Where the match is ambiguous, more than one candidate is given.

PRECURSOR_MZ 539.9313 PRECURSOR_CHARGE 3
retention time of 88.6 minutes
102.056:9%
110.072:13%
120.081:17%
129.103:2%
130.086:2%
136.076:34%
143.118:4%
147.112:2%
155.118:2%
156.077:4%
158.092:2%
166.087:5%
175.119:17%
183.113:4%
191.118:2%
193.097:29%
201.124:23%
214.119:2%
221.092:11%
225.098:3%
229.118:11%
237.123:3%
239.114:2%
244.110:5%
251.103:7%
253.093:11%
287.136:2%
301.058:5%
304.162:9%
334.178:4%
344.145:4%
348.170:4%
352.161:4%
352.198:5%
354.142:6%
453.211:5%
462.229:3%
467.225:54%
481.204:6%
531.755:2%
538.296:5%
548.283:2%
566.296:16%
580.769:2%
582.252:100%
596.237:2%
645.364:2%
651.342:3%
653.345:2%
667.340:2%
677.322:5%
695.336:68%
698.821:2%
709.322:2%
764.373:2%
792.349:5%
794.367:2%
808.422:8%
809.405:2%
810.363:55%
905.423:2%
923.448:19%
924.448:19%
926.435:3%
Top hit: LTHDVELN[+0.9840]LDYER
Match confidence: 0.99
Alternative assignments: -
Modifications: deamidation on N8
Formula: C70H108N18O26
Precursor error: +2.4 ppm
Bonds covered: 9 of 12
From protein: Transferrin receptor protein 1 (TFRC, P02786)
Location: 601-613
Annotated peaks: imm E = 102.056; imm H = 110.072; imm Y = 136.076; y1-NH3 = 158.092; y1 = 175.119; int VE-CO = 201.124; int HD-CO = 225.098; int VE = 229.118; int TH = 239.114; int HD = 253.093; y2-NH3 = 287.136; y2 = 304.162; int DVE = 344.145; b6++ = 348.170; int HDV = 352.161; b3 = 352.198; int THD = 354.142; int THDV = 453.211; b8++ = 462.229; b4 = 467.225; int HDVE = 481.204; a5 = 538.296; b5-H2O = 548.283; b5 = 566.296; y4 = 582.252; a6 = 667.340; b6-H2O = 677.322; b6 = 695.336; y6-H2O = 792.349; b7 = 808.422; y6 = 810.363; b8 = 923.448; b8 M+1 = 924.448

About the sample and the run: The biological material was derived from Homo sapiens. Recorded for this sample: strain: MCF7; material: cell line. Digested with trypsin. Dissociation method: HCD.